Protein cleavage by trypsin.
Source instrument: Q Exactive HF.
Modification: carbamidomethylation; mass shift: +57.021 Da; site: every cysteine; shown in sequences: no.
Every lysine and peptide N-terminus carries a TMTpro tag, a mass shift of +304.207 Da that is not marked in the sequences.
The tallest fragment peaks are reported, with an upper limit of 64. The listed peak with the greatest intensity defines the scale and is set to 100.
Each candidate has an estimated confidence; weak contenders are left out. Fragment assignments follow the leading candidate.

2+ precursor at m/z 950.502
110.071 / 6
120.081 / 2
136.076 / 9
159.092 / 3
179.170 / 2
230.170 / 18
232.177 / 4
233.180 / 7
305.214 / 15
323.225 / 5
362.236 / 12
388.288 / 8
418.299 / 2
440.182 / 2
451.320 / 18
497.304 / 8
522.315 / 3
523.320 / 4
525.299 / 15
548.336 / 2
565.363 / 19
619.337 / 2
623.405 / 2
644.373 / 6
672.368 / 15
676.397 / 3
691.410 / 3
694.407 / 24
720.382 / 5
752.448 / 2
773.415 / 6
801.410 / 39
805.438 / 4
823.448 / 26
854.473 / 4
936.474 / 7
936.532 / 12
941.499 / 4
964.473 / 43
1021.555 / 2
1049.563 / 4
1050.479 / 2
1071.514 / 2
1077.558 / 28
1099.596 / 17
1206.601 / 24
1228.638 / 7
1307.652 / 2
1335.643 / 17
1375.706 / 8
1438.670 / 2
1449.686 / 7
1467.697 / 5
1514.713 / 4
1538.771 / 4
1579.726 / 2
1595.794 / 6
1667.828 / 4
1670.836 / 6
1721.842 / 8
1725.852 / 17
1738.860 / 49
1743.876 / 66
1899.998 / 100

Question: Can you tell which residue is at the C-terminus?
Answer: K, lysine.

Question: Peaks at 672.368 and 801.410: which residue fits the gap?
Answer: The match is glutamate (E): gap 129.042, residue mass 129.043.

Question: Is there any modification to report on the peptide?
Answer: No reportable modification.

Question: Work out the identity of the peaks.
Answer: 451.320 y1, 565.363 y2, 694.407 y3, 823.448 y4, 936.532 y5, 1099.596 y6, 1228.638 y7, 1375.706 y8, 1538.771 y9, 362.236 b1, 525.299 b2, 672.368 b3, 801.410 b4, 964.473 b5, 1077.558 b6, 1206.601 b7, 1335.643 b8, 1449.686 b9, 548.336 y2-NH3, 676.397 y3-H2O, 805.438 y4-H2O, 497.304 a2, 644.373 a3, 773.415 a4, 936.474 a5, 1049.563 a6, 1307.652 a8, 941.499 p-H2O^2, 1899.998 p, 440.182 int. YFE, 120.081 F immonium, 136.076 Y immonium, 305.214 intact tag

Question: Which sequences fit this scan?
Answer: GYFEYIEENK (confident, 99%)

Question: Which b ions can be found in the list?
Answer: b1, b2, b3, b4, b5, b6, b7, b8 and b9.

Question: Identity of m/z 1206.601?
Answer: At m/z 1206.601 the ion is b7, which denotes the first 7 residues (GYFEYIE), charge 1+.

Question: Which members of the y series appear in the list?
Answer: y1, y2, y3, y4, y5, y6, y7, y8 and y9.